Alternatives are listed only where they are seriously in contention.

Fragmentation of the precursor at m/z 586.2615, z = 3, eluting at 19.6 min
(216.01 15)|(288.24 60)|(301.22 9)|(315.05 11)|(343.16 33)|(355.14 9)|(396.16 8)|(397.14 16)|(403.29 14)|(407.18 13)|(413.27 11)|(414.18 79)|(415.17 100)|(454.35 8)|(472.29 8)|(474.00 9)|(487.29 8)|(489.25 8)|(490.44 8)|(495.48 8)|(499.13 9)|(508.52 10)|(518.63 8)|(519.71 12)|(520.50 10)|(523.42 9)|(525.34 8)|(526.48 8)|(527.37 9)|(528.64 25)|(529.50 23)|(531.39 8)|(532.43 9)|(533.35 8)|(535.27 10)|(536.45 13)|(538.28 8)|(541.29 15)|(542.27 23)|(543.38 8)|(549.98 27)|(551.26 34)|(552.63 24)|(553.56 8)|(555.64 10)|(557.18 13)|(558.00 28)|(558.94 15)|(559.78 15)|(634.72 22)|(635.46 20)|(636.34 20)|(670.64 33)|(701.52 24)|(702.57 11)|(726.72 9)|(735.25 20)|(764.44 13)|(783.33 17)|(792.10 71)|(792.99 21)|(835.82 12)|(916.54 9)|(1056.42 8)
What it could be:
1) SSY(ph)ASQHSQLGQDLR (probable, 95%)
Modifications: phosphorylation on Y3
Calculated mass: 1755.7577 Da
Error: +2.8 ppm
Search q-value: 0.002
Taxon: Homo sapiens
Residues the ladder does not order: S2-Y3, S5-Q6, L10-G11, L14-R15
Marked peaks: 288.24 = y2, 403.29 = y3, 415.17 = y7 2+, 489.25 = b4, 527.37 = y9 2+, 531.39 = y4, 634.72 = y11 2+, 670.64 = y12 2+, 701.52 = y6, 702.57 = y6 13C, 735.25 = b13 2+, 792.10 = y13 2+ or b14 2+, 835.82 = y14 2+, 916.54 = y8, 1056.42 = b9

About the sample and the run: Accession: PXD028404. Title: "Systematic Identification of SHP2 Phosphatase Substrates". Sample organism: Homo sapiens. The sample: strain: HEK293 SHP2 knockout; material: cells; genotype: SHP2 C459S/D425A substrate-trapping mutant; treatment: EGF; extract: SHP2 substrate-trap immunoprecipitation, PolyMAC phosphopeptide enrichment. The digestion used trypsin. For these measurements the instrument was LTQ Orbitrap Velos and fragmentation was done by CID. MS2 resolution: low (0.5 m/z tolerance).